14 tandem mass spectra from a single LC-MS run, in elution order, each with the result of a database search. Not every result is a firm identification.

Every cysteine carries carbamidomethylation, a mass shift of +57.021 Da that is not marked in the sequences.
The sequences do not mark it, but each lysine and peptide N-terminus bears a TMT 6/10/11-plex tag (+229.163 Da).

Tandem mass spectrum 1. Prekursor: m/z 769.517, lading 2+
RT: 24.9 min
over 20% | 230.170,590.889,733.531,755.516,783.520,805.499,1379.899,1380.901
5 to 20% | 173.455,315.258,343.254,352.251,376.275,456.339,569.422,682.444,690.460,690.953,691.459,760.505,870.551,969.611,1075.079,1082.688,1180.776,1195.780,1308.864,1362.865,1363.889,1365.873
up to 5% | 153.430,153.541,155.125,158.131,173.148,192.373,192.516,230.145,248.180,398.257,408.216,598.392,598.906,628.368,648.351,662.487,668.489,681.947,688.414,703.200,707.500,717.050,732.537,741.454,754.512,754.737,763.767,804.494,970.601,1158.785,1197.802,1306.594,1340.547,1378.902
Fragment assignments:
376.275  y1+
733.531  y2+
969.611  y4+
1082.688  y5+
1195.780  y6+
598.392  y6++
343.254  b1+
456.339  b2+
569.422  b3+
668.489  b4+
805.499  b5+
315.258  a1+
760.505  parent-H2O++
230.170  cleaved tag
Call: LLLVDKK and a sodium ion in place of a proton (+21.982 Da), position not fixed by the fragments
Certainty: 90%
Runners-up: none close

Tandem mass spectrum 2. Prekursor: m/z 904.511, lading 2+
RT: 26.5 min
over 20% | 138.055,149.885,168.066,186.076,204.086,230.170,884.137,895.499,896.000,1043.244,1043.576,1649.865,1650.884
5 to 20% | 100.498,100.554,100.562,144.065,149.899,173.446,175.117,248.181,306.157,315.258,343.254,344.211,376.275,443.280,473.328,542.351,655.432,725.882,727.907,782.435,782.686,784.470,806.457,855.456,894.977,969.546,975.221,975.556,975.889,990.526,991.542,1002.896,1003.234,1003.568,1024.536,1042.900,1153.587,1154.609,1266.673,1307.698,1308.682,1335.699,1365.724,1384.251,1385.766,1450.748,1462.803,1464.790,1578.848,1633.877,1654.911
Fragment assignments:
376.275  y1+
473.328  y2+
1153.587  y8+
1266.673  y9+
1365.724  y10+
1464.790  y11+
344.211  b1+
443.280  b2+
542.351  b3+
655.432  b4+
806.457  b5+
1335.699  b10+
1307.698  a10+
895.499  parent-H2O++
896.000  parent-NH3++
230.170  cleaved tag
Call: NVVIEQSWGAPK and a sodium ion in place of a proton (+21.982 Da), position not fixed by the fragments
Certainty: 90%
Runners-up: none close

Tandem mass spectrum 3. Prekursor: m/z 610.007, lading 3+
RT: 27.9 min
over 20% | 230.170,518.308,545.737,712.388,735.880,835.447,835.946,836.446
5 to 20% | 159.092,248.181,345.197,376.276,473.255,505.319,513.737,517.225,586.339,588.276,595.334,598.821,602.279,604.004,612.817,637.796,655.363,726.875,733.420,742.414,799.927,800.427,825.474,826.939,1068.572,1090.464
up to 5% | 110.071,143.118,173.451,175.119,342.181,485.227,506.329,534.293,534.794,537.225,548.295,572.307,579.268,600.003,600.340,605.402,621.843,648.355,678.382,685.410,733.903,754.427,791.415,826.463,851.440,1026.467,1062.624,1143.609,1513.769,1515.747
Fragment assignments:
376.276  y1+
505.319  y2+
1143.609  y8+
572.307  y8++
621.843  y9++
678.382  y10++
742.414  y11++
345.197  b1+
473.255  b2+
586.339  b3+
685.410  b4+
733.903  y11-NH3++
754.427  b5-H2O+
604.004  parent-H2O+++
230.170  cleaved tag
Call: DQIVSSLTEVEK, carrying a sodium ion in place of a proton (+21.982 Da) at an undetermined site
Certainty: 90%
Runners-up: none close

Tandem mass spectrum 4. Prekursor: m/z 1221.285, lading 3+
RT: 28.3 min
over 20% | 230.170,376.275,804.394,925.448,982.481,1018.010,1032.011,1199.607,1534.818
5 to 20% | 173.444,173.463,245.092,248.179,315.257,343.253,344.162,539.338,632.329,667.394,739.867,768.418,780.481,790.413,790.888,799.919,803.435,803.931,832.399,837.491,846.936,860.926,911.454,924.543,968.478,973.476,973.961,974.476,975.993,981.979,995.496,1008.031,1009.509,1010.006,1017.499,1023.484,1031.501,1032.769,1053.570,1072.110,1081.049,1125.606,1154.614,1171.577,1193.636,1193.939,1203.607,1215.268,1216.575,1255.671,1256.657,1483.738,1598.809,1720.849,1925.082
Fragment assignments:
376.275  y1+
539.338  y2+
667.394  y3+
780.481  y4+
837.491  y5+
924.543  y6+
1053.570  y7+
1154.614  y8+
1255.671  y9+
1598.809  y12+
799.919  y12++
343.253  b1+
632.329  b3+
832.399  b5+
739.867  b8++
804.394  b9++
1720.849  b10+
860.926  b10++
925.448  b11++
982.481  b12++
1032.011  b13++
1203.607  b16++
1483.738  y11-H2O+
1534.818  y12-CH4SO+
973.476  b12-H2O++
973.961  b12-NH3++
1023.484  b13-NH3++
315.257  a1+
1199.607  parent-CH4SO+++
1215.268  parent-NH3+++
245.092  PM(ox) internal
344.162  VPM(ox) internal
230.170  cleaved tag
Call: LCEAECEKELENVPM(ox)VTTESGLQYK as its M+1 isotope
Certainty: 98%
Runners-up: none close

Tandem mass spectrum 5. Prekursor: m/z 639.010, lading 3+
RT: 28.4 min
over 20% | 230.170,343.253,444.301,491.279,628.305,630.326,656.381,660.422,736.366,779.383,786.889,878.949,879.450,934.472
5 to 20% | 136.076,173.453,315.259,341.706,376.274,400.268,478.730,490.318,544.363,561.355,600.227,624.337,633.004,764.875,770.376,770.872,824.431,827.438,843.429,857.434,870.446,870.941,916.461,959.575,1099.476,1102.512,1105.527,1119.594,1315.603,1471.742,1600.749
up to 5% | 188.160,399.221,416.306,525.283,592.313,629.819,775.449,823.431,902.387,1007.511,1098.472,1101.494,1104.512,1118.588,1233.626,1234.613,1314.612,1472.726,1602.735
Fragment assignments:
376.274  y1+
490.318  y2+
561.355  y3+
660.422  y4+
399.221  y5++
491.279  y7++
630.326  y9++
736.366  y11++
786.889  y12++
343.253  b1+
444.301  b2+
656.381  b4+
934.472  b6+
1118.588  b8+
916.461  b6-H2O+
315.259  a1+
416.306  a2+
633.004  parent-H2O+++
136.076  Imm-Y
230.170  cleaved tag
Call: LTPDYDALDVANK, carrying a sodium ion in place of a proton (+21.982 Da) at an undetermined site
Certainty: 90%
Runners-up: none close

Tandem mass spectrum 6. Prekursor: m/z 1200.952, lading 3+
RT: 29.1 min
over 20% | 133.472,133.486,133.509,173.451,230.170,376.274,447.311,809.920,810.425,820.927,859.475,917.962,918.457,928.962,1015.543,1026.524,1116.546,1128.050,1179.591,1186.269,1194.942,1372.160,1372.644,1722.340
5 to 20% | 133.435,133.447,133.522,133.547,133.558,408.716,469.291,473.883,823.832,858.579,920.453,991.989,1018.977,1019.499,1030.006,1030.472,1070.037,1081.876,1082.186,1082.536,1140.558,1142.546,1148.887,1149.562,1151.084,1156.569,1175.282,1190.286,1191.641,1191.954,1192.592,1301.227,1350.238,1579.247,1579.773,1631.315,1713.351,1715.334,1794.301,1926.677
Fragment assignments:
376.274  y1+
447.311  y2+
859.475  y5+
809.920  y11++
928.962  y13++
1030.006  y15++
1372.160  y21++
1579.247  y23++
858.579  b4+
991.989  b14++
1070.037  b15++
920.453  y13-NH3++
1142.546  y17-NH3++
1194.942  parent-H2O+++
230.170  cleaved tag
810.425  y11++ isotope
Call: ITGKPESEIESDTDRDNFLNPWEAK + a sodium ion in place of a proton (+21.982 Da) (site open)
Certainty: 40%
Runners-up: none close

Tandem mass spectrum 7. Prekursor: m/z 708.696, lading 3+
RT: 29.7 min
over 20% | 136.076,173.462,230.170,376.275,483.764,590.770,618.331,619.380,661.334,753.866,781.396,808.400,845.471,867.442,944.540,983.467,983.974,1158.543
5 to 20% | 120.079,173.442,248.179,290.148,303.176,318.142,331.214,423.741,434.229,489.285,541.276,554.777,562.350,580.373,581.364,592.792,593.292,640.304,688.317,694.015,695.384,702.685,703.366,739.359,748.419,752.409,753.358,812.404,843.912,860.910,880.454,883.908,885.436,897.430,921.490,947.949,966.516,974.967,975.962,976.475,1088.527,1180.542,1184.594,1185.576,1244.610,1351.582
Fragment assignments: -
Call: no confident match

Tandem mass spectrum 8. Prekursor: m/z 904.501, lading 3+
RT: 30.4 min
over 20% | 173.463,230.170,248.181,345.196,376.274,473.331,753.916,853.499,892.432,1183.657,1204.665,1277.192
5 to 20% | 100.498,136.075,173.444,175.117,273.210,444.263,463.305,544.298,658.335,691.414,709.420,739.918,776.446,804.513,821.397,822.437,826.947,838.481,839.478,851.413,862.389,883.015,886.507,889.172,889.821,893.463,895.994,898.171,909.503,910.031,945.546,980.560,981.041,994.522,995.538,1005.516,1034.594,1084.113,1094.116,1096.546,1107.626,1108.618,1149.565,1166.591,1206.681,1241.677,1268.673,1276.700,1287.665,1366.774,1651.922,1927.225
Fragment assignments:
175.117  y1+
822.437  y7+
994.522  y9+
1107.626  y10+
1204.665  y11+
853.499  y14++
910.031  y15++
945.546  y16++
1084.113  y18++
1183.657  y20++
345.196  b1+
544.298  b3+
658.335  b4+
821.397  b5+
892.432  b6+
1005.516  b7+
1149.565  b9+
753.916  b10++
909.503  b13++
980.560  b15++
1094.116  b17++
1268.673  b20++
898.171  parent-H2O+++
136.075  Imm-Y
230.170  cleaved tag
Call: N(deam)AQNYAIGSKPLTAALNVYSR as its M+1 isotope
Certainty: 90%
Runners-up: none close

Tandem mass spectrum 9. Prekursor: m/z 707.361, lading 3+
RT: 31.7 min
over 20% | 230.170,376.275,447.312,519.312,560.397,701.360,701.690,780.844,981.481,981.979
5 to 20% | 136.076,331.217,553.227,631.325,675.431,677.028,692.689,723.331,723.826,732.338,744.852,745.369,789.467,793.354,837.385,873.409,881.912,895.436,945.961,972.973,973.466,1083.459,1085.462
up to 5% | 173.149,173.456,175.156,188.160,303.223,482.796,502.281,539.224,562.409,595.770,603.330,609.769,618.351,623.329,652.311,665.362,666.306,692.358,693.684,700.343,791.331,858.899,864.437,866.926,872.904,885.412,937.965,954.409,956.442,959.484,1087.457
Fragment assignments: -
Call: unidentified

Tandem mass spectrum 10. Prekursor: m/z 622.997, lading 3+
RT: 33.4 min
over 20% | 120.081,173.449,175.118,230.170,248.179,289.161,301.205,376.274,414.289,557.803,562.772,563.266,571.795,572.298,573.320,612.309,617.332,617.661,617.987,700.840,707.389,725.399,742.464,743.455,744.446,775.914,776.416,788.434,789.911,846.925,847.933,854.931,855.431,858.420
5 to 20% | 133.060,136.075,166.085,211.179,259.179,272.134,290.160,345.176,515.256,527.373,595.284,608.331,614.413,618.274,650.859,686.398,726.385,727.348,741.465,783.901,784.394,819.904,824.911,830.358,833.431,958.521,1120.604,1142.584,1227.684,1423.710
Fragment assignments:
175.118  y1+
289.161  y2+
515.256  y4+
612.309  y5+
725.399  y6+
562.772  y9++
727.348  y12++
783.901  y13++
301.205  b1+
414.289  b2+
527.373  b3+
614.413  b4+
743.455  b5+
1142.584  b8+
272.134  y2-NH3+
595.284  y5-NH3+
707.389  y6-H2O+
858.420  y7-H2O+
617.332  parent-NH3+++
120.081  Imm-F
230.170  cleaved tag
617.661  parent-NH3+++ isotope
Call: AILSEFTEIPPENR with a sodium ion in place of a proton (+21.982 Da) (unlocalised)
Certainty: 90%
Runners-up: none close

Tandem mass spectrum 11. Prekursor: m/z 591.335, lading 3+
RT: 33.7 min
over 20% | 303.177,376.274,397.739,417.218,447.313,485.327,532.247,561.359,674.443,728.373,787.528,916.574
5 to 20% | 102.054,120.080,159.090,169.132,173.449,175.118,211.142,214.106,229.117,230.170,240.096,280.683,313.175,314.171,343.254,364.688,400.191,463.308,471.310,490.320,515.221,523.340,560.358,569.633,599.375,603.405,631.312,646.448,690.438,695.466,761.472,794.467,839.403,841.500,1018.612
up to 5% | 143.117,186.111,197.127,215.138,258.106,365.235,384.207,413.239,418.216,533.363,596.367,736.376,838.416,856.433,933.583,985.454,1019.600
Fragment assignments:
175.118  y1+
303.177  y2+
417.218  y3+
532.247  y4+
631.312  y5+
728.373  y6+
364.688  y6++
856.433  y7+
985.454  y8+
343.254  b1+
490.320  b2+
561.359  b3+
674.443  b4+
787.528  b5+
916.574  b6+
400.191  y3-NH3+
515.221  y4-NH3+
839.403  y7-NH3+
533.363  a3+
646.448  a4+
169.132  PV-CO internal
197.127  PV internal
240.096  EQ-H2O internal
258.106  EQ internal
102.054  Imm-E
120.080  Imm-F
230.170  cleaved tag
Call: LFALIEQPVN(deam)NQR
Certainty: 90%
Runners-up: LFALIEQPVNN(deam)QR, probability 10%

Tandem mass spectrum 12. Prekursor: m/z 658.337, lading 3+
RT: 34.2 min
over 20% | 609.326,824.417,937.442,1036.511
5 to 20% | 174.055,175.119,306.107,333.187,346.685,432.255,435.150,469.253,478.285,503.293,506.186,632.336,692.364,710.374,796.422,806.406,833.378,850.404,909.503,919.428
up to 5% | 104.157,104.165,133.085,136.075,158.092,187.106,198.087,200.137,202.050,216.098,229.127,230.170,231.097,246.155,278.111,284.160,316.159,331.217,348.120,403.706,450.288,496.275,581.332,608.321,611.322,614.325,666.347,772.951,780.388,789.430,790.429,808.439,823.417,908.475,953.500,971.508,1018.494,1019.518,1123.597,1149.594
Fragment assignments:
175.119  y1+
246.155  y2+
333.187  y3+
432.255  y4+
503.293  y5+
632.336  y6+
850.404  y7+
937.442  y8+
1036.511  y9+
1149.594  y10+
331.217  b1+
478.285  b2+
609.326  b3+
710.374  b4+
824.417  b5+
1123.597  b8+
158.092  y1-NH3+
229.127  y2-NH3+
316.159  y3-NH3+
614.325  y6-H2O+
833.378  y7-NH3+
919.428  y8-H2O+
1018.494  y9-H2O+
692.364  b4-H2O+
806.406  b5-H2O+
450.288  a2+
581.332  a3+
796.422  a5+
187.106  VS internal
198.087  TN-H2O internal
216.098  TN internal
278.111  SW(diox)-CO internal
306.107  SW(diox) internal
348.120  W(diox)E internal
435.150  SW(diox)E internal
506.186  SW(diox)EA internal
230.170  cleaved tag
Call: TFMTNLVSW(diox)EAVSAR
Certainty: 90%
Runners-up: none close

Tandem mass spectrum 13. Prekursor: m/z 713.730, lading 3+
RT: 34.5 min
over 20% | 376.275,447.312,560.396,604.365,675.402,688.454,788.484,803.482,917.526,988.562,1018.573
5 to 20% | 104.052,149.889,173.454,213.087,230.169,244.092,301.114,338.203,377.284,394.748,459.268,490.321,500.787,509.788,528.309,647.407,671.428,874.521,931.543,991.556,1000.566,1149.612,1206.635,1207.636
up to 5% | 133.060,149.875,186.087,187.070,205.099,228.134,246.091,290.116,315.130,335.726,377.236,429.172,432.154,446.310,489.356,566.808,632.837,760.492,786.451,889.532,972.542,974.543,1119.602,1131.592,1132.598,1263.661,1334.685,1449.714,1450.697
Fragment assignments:
376.275  y1+
447.312  y2+
560.396  y3+
688.454  y4+
803.482  y5+
874.521  y6+
931.543  y7+
988.562  y8+
1119.602  y9+
377.236  b1+
490.321  b2+
604.365  b3+
675.402  b4+
788.484  b5+
917.526  b6+
1018.573  b7+
1149.612  b8+
1206.635  b9+
1263.661  b10+
1334.685  b11+
1449.714  b12+
671.428  y4-NH3+
786.451  y5-NH3+
1000.566  b7-H2O+
1132.598  b8-NH3+
647.407  a4+
760.492  a5+
889.532  a6+
186.087  NA internal
187.070  AD internal
228.134  LN internal
244.092  DQ internal
246.091  MGG internal
290.116  TMG internal
301.114  GGAD internal
315.130  ADQ internal
104.052  Imm-M
230.169  cleaved tag
1207.636  b9+ isotope
Call: FLNALETMGGADQLAK as its M+2 isotope
Certainty: 99%
Runners-up: none close

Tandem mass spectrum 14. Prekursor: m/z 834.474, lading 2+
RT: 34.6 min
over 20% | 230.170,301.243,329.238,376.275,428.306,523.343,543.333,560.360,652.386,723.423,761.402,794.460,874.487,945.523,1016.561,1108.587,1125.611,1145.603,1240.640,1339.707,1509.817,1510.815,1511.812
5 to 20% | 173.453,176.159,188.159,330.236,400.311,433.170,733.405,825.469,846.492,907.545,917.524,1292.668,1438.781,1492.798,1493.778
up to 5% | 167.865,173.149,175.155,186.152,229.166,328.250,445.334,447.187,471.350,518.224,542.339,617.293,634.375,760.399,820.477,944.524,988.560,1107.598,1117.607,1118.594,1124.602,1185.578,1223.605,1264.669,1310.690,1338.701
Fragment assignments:
376.275  y1+
523.343  y2+
652.386  y3+
723.423  y4+
794.460  y5+
907.545  y6+
1125.611  y7+
1240.640  y8+
1339.707  y9+
329.238  b1+
428.306  b2+
543.333  b3+
761.402  b4+
874.487  b5+
945.523  b6+
1016.561  b7+
1145.603  b8+
1292.668  b9+
634.375  y3-H2O+
1107.598  y7-H2O+
1108.587  y7-NH3+
1223.605  y8-NH3+
301.243  a1+
400.311  a2+
733.405  a4+
846.492  a5+
917.524  a6+
988.560  a7+
1117.607  a8+
1264.669  a9+
825.469  parent-H2O++
433.170  VDW(diox) internal
447.187  DW(diox)L internal
518.224  DW(diox)LA internal
230.170  cleaved tag
Call: VVDW(diox)LAAEFK
Certainty: 90%
Runners-up: none close

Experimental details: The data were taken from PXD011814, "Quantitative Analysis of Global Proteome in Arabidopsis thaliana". Taxon: Arabidopsis thaliana. Conditions of this sample: material: seedling. Protease used: trypsin. The fragmentation method was HCD, and the measurements were made on Q Exactive.